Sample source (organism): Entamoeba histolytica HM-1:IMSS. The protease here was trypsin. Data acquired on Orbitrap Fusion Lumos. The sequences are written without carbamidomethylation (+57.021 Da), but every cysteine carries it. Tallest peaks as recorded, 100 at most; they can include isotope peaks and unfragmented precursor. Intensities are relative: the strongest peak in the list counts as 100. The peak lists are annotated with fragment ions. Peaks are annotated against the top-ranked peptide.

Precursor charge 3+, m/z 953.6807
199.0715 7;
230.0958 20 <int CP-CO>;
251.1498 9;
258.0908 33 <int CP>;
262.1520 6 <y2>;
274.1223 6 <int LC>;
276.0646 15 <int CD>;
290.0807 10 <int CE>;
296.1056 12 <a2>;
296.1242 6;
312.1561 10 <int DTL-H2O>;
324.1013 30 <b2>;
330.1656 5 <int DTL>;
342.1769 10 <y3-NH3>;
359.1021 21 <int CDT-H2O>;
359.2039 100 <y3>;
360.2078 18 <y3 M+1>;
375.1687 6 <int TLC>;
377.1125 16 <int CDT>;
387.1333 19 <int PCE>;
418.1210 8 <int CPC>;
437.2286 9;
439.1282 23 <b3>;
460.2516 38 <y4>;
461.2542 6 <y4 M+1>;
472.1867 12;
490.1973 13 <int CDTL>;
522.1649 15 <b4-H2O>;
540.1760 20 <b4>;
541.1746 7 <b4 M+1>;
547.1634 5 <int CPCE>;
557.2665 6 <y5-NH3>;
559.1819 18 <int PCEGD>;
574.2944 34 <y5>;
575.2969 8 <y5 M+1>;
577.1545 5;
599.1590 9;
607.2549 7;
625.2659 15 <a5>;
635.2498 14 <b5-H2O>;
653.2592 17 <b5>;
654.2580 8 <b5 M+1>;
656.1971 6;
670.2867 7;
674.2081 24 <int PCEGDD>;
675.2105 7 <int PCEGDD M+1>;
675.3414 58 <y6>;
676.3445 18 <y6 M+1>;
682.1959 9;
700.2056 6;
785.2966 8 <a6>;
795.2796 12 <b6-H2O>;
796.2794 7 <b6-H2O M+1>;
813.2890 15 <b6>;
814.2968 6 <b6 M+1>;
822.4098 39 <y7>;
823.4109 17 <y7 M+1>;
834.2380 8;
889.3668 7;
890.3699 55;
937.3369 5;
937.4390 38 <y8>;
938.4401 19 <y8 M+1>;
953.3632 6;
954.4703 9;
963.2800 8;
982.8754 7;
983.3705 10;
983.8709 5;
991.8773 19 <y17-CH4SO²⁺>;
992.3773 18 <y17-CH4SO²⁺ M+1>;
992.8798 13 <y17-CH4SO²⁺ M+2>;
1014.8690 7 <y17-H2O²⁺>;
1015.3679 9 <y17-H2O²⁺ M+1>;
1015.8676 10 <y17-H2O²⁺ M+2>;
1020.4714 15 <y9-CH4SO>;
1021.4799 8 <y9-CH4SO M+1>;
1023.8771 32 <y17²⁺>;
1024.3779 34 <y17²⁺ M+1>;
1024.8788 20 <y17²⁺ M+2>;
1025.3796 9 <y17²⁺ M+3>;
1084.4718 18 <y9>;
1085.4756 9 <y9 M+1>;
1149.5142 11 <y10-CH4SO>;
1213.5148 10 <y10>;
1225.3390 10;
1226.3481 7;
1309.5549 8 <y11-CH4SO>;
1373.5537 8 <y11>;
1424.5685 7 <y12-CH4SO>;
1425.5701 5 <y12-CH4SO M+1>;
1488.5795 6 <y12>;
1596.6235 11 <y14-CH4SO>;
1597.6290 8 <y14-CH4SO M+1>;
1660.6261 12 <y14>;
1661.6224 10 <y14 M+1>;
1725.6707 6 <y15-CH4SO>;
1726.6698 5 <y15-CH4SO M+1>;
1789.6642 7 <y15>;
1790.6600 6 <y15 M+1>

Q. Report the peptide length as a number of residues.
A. Peptide length = 23 residues.

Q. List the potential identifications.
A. YCDTLCPCEGDDCEM(ox)DFTNTPSR
Estimated confidence: 0.99

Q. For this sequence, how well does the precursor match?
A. The m/z calculates to 953.6817, so the error is -1.1 ppm.

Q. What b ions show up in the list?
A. b2, b3, b4, b5 and b6.

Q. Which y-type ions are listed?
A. y2, y3, y4, y5, y6, y7, y8, y9, y10, y11, y12, y14, y15 and y17.